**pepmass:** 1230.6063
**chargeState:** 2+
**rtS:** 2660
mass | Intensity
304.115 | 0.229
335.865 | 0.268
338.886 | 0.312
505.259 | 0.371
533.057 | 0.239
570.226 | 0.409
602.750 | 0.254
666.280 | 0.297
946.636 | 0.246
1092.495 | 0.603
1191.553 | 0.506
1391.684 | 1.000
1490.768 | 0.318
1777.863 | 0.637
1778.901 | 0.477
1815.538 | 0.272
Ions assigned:
y4: 505.259
b5: 570.226
b6-NH3: 666.280
y9: 1092.495
y10: 1191.553
y12: 1391.684
y13: 1490.768
Possible identities:
1) NPDDQISSLVSLVDNMNITQEK, 90%
Formula: C102H170N28O40S
Mass error: +5.3 ppm

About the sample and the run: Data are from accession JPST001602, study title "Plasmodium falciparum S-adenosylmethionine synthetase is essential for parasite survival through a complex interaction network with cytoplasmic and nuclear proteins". Experimental condition: organism: Plasmodium falciparum; strain: NF54; extract: streptavidin pull-down of biotinylated proteins; method: nanoLC-MS/MS Orbitrap Exploris 480 DDA positive mode. Proteins were digested with trypsin. Fragmentation was carried out by HCD.